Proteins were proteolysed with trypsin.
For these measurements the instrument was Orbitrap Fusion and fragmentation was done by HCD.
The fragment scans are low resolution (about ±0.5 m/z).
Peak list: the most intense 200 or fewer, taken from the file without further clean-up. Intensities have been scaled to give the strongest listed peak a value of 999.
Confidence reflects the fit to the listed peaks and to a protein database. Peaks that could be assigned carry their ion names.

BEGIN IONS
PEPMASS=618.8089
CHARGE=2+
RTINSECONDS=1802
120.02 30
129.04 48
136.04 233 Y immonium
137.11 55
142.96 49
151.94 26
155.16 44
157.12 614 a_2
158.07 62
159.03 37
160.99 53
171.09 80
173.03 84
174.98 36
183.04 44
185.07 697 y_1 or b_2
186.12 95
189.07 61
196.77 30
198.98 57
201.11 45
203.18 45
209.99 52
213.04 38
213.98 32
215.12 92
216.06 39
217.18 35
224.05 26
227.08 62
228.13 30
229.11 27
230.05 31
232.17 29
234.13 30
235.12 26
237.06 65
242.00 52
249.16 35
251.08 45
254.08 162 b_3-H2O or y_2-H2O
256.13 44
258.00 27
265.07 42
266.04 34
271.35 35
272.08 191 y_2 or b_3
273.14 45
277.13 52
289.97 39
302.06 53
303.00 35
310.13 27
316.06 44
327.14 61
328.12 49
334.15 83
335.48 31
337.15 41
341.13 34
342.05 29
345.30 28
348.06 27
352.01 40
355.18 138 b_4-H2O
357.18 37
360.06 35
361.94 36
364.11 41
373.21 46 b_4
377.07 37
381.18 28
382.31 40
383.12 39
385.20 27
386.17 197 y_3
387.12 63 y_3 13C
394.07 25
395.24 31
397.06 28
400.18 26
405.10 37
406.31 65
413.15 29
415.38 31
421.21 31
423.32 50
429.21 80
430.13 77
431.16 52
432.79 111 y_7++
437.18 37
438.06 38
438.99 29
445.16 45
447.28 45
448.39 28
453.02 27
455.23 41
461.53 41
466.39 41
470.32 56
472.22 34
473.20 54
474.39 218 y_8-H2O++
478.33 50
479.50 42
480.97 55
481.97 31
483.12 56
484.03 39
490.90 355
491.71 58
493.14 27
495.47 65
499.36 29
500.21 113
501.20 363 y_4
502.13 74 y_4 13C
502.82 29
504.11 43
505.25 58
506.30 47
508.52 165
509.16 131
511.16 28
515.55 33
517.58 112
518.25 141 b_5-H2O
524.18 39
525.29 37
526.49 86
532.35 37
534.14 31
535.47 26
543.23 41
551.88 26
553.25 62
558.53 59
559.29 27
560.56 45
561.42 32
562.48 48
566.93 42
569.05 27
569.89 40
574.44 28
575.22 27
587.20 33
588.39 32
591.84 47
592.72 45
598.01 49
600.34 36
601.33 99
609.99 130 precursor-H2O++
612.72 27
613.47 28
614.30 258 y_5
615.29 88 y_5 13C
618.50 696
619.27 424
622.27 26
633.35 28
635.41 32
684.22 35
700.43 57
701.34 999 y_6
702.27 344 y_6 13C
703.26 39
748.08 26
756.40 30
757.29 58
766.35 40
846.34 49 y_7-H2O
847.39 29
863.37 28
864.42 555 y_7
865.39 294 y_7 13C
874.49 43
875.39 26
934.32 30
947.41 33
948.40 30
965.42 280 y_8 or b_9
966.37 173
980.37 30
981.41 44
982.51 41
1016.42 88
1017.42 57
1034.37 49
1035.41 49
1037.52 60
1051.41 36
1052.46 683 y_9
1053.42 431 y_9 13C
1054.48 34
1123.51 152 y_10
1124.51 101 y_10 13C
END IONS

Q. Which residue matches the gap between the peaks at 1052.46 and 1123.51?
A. Measured gap 71.05 versus residue mass 71.04: a match to alanine (A).

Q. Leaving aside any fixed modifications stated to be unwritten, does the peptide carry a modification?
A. The answer is yes: a heavy SILAC label on R11.

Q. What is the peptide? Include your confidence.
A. LASTYSIDNSR[+10.0083]
Confidence: confident, 99%

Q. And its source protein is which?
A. Protein SUR7 (SUR7, P54003), residues 216 to 226.